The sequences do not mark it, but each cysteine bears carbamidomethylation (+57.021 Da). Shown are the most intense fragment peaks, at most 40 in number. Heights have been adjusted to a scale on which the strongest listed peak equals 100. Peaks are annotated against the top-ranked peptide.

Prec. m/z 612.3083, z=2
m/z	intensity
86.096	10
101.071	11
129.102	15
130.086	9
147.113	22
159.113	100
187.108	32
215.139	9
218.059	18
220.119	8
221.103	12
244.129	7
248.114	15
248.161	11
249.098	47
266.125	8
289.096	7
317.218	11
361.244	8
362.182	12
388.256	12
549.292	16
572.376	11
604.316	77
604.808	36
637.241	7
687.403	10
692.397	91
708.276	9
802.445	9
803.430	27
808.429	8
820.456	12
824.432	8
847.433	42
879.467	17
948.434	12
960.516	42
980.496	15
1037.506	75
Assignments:
86.096 → imm. L/I
101.071 → imm. Q
129.102 → y1-H2O
130.086 → y1-NH3
147.113 → y1
159.113 → a2
187.108 → b2
215.139 → internal LT
218.059 → internal GC
244.129 → b3
248.161 → y2
289.096 → internal CQ
361.244 → y3
692.397 → y6
802.445 → y7-H2O
803.430 → y7-NH3
820.456 → y7
980.496 → y8
1037.506 → y9
Top candidate: SVGCQPSFLTK
ID confidence: high
Calculated monoisotopic mass: 1222.6016 Da
Precursor mass error: +0.4 ppm
Explained intensity: 54%
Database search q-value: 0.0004
Neutral mass: 1222.602 Da
Peptide ends: one end was not made by the enzyme

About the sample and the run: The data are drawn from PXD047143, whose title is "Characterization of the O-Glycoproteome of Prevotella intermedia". organism=Prevotella intermedia ATCC 25611 = DSM 20706. Sample details: strain: ATCC 25611. For digestion, trypsin was used. Analysis was carried out on Orbitrap Fusion Lumos.